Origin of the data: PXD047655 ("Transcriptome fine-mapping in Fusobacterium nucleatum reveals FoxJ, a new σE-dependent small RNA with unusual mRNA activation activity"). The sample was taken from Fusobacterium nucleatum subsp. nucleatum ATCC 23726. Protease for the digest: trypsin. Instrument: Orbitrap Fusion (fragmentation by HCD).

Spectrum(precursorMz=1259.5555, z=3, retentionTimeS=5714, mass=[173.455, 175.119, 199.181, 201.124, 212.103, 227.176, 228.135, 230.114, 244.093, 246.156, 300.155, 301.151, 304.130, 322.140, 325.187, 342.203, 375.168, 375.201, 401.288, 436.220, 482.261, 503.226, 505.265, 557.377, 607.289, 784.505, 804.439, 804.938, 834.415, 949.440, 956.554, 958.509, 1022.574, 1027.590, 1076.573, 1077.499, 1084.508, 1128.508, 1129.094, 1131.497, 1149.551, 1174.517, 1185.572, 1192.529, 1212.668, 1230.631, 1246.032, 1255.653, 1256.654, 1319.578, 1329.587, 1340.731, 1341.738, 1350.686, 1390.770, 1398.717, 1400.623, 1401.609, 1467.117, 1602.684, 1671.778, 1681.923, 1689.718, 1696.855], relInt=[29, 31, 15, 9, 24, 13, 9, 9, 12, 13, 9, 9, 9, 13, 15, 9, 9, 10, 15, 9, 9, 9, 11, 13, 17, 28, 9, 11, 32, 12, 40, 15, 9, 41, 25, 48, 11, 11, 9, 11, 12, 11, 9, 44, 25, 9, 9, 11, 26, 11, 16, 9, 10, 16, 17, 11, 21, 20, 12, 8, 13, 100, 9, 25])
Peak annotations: 175.119 -> y1, 246.156 -> y2, 375.201 -> y3, 607.289 -> y5, 834.415 -> y7, 949.440 -> y8, 1077.499 -> y10, 1192.529 -> y11, 1329.587 -> y12, 1400.623 -> y13, 1602.684 -> y15, 1689.718 -> y16, 1246.032 -> y24 2+, 1319.578 -> y25 2+, 322.140 -> b3, 1174.517 -> y11-H2O, 304.130 -> b3-H2O, 375.168 -> b4-H2O, 503.226 -> b6-H2O, 212.103 -> GTA-H2O internal, 230.114 -> GTA internal, 244.093 -> N[Deamidated]GA internal, 301.151 -> GTAA internal, 325.187 -> PNI internal
Top candidate: YGTAAGPNIMYFETGQGSELSSDAHN[Deamidated]GADQVTMEAR
Probability: 0.90
Theoretical neutral mass: 3775.6366 Da
Mass error: +2.1 ppm
Explained intensity: 37%
Bonds covered: 15 of 35
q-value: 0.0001
Source protein: Ethanolamine ammonia-lyase large subunit (eutB, D5RF38)
Position in protein: 251-286
Neutral mass: 3775.645 Da
Order not fixed by the main ion series: Y1-T3, A4-Y11, E13-L20, S22-D23, G27-A28, Q30-V31, T32-M33